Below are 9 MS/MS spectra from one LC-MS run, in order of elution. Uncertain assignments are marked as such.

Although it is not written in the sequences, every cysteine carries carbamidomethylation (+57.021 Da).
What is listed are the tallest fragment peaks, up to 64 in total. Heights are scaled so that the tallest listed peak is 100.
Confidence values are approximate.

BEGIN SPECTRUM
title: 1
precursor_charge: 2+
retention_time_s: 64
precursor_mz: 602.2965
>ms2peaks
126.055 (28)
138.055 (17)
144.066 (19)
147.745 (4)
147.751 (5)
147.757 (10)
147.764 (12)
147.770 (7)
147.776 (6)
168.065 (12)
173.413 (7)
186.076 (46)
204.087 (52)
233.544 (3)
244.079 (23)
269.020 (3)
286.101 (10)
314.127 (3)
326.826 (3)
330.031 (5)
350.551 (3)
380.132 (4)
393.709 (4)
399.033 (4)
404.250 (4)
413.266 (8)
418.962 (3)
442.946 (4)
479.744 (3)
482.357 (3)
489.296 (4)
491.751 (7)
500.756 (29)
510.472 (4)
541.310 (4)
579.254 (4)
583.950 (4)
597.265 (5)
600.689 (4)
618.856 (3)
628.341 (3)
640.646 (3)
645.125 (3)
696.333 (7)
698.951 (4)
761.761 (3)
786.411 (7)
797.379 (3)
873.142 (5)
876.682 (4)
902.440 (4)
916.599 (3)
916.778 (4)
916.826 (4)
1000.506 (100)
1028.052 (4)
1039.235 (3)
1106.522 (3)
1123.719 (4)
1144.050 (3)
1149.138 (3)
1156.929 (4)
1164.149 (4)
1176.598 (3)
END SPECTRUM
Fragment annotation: ox HexNAc fragment at 138.055; ox HexNAc fragment at 144.066; ox HexNAc-2H2O at 168.065; ox HexNAc-H2O at 186.076; ox HexNAc at 204.087; y8^2 at 393.709; y4 at 404.250; Y0^2 at 500.756; y5 at 541.310; b6-H2O at 579.254; b6 at 597.265; y6 at 628.341; b7 at 696.333; y8 at 786.411; b8 at 797.379; Y0 at 1000.506
Leading candidate: VDGTSHVTGK plus O-linked sugar of composition HexNAc1 (+203.079 Da), site not determined
P(correct): 90%

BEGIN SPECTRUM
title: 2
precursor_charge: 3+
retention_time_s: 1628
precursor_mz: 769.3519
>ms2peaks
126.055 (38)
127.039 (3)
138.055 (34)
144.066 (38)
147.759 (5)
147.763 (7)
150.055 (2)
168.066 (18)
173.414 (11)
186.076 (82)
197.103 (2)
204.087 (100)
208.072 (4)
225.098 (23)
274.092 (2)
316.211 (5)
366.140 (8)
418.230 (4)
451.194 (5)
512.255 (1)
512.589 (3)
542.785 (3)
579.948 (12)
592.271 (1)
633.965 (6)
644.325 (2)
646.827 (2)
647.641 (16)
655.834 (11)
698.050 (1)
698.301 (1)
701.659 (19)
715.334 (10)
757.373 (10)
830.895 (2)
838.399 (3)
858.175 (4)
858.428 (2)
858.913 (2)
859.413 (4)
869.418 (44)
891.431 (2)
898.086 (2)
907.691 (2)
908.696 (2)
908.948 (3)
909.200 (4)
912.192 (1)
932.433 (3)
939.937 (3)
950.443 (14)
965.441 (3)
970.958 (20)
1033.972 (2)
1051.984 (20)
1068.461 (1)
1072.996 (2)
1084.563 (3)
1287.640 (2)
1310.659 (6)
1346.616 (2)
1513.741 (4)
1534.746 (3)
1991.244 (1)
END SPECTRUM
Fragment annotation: -
Leading candidate: no confident match

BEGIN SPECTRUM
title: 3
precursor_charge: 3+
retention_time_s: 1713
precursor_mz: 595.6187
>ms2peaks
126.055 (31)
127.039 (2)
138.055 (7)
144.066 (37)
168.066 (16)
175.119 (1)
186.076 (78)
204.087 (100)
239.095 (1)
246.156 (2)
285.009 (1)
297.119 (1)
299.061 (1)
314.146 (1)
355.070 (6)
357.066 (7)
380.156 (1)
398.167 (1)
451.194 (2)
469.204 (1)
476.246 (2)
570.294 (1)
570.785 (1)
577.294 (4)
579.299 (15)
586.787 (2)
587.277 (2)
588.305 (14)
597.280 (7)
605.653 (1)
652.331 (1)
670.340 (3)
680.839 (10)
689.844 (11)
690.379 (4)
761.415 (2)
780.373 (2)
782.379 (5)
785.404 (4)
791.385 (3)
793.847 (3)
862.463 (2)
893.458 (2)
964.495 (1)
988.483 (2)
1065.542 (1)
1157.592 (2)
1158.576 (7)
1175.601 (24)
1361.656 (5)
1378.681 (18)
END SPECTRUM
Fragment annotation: ox HexNAc fragment at 138.055; ox HexNAc fragment at 144.066; ox HexNAc-2H2O at 168.066; y1 at 175.119; ox HexNAc-H2O at 186.076; ox HexNAc at 204.087; y2 at 246.156; b3-NH3 at 297.119; b3 at 314.146; b4-NH3 at 398.167; b5-NH3 at 469.204; y4 at 476.246; y5 at 577.294; Y0^2 at 588.305; Y1^2 at 689.844; y6 at 690.379; y7 at 761.415; y8 at 862.463; Y0 at 1175.601; Y1 at 1378.681
Leading candidate: QGQTALTTEAR plus O-linked sugar of composition HexNAc3 (+609.238 Da), site not determined
P(correct): 90%

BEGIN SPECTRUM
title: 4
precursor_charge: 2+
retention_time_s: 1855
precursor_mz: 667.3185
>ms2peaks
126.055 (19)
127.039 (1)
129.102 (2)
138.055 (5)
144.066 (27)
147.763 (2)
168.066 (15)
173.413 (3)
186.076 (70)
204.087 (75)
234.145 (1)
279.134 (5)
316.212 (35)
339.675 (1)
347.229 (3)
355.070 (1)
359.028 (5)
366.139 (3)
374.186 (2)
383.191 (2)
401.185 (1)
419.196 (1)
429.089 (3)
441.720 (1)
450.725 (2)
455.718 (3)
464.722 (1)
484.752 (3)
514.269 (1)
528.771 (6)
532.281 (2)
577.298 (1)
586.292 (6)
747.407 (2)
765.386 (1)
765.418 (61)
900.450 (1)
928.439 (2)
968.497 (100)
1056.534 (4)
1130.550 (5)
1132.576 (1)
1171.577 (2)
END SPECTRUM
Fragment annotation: -
Leading candidate: no reliable match

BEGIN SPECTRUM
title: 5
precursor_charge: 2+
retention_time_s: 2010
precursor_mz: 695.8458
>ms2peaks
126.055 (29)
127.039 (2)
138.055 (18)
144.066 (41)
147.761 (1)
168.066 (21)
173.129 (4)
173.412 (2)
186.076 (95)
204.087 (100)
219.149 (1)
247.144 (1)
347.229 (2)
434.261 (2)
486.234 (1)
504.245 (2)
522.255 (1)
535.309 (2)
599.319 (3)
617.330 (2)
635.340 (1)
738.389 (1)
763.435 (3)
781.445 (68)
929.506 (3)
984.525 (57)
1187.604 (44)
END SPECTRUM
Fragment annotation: ox HexNAc fragment at 138.055; ox HexNAc fragment at 144.066; ox HexNAc-2H2O at 168.066; ox HexNAc-H2O at 186.076; ox HexNAc at 204.087; a2 at 219.149; b2 at 247.144; y3 at 347.229; y4 at 434.261; b5-H2O at 504.245; b5 at 522.255; y5 at 535.309; b6-H2O at 617.330; b6 at 635.340; Y0 at 781.445; Y1 at 984.525
Leading candidate: VFTSSIK plus O-linked sugar of composition HexNAc3 (+609.238 Da), site not determined
P(correct): 90%

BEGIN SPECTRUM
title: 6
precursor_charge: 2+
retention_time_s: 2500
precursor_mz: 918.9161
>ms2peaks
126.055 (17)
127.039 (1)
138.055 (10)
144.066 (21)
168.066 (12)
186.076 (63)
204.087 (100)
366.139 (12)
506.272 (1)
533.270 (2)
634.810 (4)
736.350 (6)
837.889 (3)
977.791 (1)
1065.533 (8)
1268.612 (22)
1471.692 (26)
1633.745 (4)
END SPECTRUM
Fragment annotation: -
Leading candidate: none found

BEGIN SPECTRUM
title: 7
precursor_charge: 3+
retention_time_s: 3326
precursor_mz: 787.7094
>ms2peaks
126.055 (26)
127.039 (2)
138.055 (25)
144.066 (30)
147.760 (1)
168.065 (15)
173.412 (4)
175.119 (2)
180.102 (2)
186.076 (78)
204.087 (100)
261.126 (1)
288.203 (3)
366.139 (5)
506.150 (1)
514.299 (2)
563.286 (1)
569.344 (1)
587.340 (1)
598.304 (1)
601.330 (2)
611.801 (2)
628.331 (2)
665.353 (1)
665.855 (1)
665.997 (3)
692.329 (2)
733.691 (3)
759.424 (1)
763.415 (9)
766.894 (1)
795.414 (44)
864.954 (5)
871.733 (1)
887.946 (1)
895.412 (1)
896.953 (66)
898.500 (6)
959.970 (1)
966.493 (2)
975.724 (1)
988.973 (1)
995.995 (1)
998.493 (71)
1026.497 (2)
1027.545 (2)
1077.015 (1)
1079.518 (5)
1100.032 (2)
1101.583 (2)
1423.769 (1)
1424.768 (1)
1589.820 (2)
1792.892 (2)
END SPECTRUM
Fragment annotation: ox HexNAc fragment at 138.055; ox HexNAc fragment at 144.066; ox HexNAc-2H2O at 168.065; y1 at 175.119; ox HexNAc-H2O at 186.076; ox HexNAc at 204.087; b2 at 261.126; y2 at 288.203; ox HexHexNAc at 366.139; y4 at 514.299; b5 at 563.286; Y1^3 at 598.304; y5 at 601.330; b6-CH4SO at 628.331; y12^2 at 665.353; y12^2+i at 665.855; b6 at 692.329; Y0^2 at 795.414; Y1^2 at 896.953; y8 at 898.500; y9 at 1027.545; Y0 at 1589.820; Y1 at 1792.892
Leading candidate: IM[+15.9949]SSKEPSISPEIR + O-linked sugar of composition HexNAc3Hex1 (+771.291 Da) (site open)
P(correct): 90%

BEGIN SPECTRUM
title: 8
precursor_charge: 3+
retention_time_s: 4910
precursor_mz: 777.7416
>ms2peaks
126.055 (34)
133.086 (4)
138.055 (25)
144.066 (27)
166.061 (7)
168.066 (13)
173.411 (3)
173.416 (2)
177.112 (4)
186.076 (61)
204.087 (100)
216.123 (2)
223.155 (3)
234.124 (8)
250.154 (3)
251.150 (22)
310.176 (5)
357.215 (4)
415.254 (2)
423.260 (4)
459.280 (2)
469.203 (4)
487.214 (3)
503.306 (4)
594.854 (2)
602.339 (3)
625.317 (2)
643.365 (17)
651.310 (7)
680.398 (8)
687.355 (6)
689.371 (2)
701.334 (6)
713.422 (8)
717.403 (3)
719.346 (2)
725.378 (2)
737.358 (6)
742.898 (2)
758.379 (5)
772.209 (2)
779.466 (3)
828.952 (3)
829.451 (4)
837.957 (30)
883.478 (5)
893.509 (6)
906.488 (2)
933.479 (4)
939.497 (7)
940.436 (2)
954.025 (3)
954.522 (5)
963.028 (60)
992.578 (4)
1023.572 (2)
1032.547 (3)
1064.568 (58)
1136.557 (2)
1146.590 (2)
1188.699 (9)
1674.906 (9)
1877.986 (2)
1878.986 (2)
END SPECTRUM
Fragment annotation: ox HexNAc fragment at 138.055; ox HexNAc fragment at 144.066; ox HexNAc-2H2O at 168.066; ox HexNAc-H2O at 186.076; ox HexNAc at 204.087; a2 at 223.155; b2 at 251.150; y2 at 310.176; int. VGTV at 357.215; y3 at 423.260; int. PSSNT at 487.214; y11^2 at 594.854; y6 at 680.398; b7-H2O at 719.346; b7 at 737.358; b15-H2O^2 at 742.898; y7 at 779.466; y16-H2O^2 at 828.952; y16-NH3^2 at 829.451; y16^2 at 837.957; y8 at 893.509; y17^2 at 906.488; b9 at 933.479; Y0^2 at 963.028; y9 at 992.578; b10 at 1032.547; Y1^2 at 1064.568; b11 at 1146.590; y11 at 1188.699; y16 at 1674.906
Leading candidate: IHPSSNTPVVNVGTVIYK with O-linked sugar of composition HexNAc2 (+406.159 Da) (unlocalised)
P(correct): 90%

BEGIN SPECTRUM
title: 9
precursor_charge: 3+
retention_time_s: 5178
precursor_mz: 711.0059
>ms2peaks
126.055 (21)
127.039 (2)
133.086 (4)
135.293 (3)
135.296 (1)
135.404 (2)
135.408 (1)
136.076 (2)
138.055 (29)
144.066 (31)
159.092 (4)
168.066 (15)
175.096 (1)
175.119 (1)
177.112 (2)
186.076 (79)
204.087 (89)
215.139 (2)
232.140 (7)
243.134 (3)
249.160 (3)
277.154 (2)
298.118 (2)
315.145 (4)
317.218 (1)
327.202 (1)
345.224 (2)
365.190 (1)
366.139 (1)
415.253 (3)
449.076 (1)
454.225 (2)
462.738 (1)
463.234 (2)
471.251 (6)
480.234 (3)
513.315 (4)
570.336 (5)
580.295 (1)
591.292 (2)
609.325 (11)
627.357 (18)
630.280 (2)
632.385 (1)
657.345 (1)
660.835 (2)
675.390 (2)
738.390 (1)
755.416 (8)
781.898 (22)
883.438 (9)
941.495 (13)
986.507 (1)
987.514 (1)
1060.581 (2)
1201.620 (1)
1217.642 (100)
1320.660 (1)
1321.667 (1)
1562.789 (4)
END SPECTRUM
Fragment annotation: -
Leading candidate: no confident match

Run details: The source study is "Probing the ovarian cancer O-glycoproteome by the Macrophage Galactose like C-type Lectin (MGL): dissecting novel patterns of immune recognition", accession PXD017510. The origin of the sample is Homo sapiens. Recorded for this sample: strain: OVCAR-3; material: total cell lysate; genotype: COSMC knockout (SimpleCell); medium: RPMI 1640 with 10% fetal calf serum; health: ovarian cancer; extract: VVA lectin weak affinity chromatography Tn-glycopeptide enrichment. For digestion, trypsin was used. Which instrument and fragmentation? Orbitrap Fusion and HCD.